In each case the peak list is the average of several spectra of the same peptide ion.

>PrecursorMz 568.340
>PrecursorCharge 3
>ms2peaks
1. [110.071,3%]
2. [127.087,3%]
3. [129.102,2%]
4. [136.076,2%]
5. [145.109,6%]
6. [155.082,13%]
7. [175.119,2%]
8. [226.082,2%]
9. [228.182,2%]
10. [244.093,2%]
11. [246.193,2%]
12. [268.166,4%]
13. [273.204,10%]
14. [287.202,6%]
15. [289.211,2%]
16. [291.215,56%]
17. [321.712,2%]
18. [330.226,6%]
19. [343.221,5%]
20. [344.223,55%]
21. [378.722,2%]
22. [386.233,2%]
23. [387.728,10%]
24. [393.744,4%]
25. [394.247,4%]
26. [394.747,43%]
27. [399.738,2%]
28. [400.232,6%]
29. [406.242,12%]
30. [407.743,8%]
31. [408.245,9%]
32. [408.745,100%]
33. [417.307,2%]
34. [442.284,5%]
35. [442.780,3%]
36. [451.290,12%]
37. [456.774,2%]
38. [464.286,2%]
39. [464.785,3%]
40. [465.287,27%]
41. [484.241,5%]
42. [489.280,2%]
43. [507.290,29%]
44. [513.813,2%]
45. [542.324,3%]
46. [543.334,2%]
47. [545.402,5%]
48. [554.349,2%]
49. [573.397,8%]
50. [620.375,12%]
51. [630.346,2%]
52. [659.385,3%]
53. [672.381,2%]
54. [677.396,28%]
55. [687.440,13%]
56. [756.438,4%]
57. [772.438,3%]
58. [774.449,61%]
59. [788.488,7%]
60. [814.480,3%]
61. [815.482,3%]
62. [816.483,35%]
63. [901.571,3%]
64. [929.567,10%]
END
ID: (+144.10)-K(+144.10)GVNEIPGLTDK(+144.10)
Assignment confidence: 0.99
Chemical formula: C67[13C]9H131N18[15N]3O22
Calculated monoisotopic mass: 1701.9991 Da
Cleavages seen: 10 of 11
Fragment annotation: b5++ 408.745, y6 774.449, y1 291.215, b4++ 344.223, b5 816.483, y3 507.290, y5 677.396, b6++ 465.287, b4 687.440, int PG 155.082, y4 620.375, y2 406.242, y6++ 387.728, b6 929.567, y1-H2O 273.204, b3 573.397, a5 788.488, b3++ 287.202, intact tag 145.109, b5-NH3++ 400.232, int PGLTD 484.241, a3 545.402, y6-H2O 756.438, int IPG 268.166, int PG-CO 127.087, b8++ 542.324, a6 901.571, y5-H2O 659.385, int NE-H2O 226.082, int NE 244.093, y6-H2O++ 378.722, b6-NH3++ 456.774, y3-H2O 489.280, b1 417.307, b7++ 513.813, b5-H2O++ 399.738

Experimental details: Species of origin: Plasmodium falciparum. Fragmentation by HCD.